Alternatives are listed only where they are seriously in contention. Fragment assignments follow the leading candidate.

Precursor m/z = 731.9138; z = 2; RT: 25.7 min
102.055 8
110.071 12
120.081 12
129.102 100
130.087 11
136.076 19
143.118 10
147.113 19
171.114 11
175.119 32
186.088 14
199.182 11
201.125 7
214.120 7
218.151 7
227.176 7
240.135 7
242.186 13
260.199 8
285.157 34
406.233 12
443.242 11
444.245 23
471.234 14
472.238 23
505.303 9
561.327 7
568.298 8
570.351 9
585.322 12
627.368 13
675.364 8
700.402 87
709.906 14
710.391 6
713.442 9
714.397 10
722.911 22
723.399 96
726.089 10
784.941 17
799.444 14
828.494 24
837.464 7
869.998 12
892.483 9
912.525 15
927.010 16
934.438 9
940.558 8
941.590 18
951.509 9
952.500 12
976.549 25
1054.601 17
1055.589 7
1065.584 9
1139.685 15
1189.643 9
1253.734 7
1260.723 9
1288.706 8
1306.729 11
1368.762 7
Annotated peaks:
- 175.119: y1+ +R
- 1306.729: y13+
- 799.444: b9+
- 912.525: b10+ +I
- 1189.643: b12+ +YN
- 1288.706: b13+ +V
- 722.911: precursor-H2O++
- 723.399: precursor-NH3++
- 136.076: immonium Y
Interpretation: RGGSTLGGIIYNVR - probable
Share of listed intensity explained: 22%
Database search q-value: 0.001
Measured neutral mass: 1461.813 Da
Order not fixed by the main ion series: G2-I9, Y11-N12

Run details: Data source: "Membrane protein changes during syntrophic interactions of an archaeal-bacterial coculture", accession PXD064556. Organisms in this study: Nitratidesulfovibrio vulgaris str. Hildenborough and Methanococcus maripaludis S2. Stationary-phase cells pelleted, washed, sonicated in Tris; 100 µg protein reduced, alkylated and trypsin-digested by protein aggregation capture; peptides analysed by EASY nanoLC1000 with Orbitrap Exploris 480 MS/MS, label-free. Recorded for this sample: treatment: monoculture; material: whole cells; medium: CCMA medium, anaerobic, 37 °C; time: stationary phase. The proteins were cleaved with trypsin. Instrument: Orbitrap Exploris 480; fragmentation: HCD.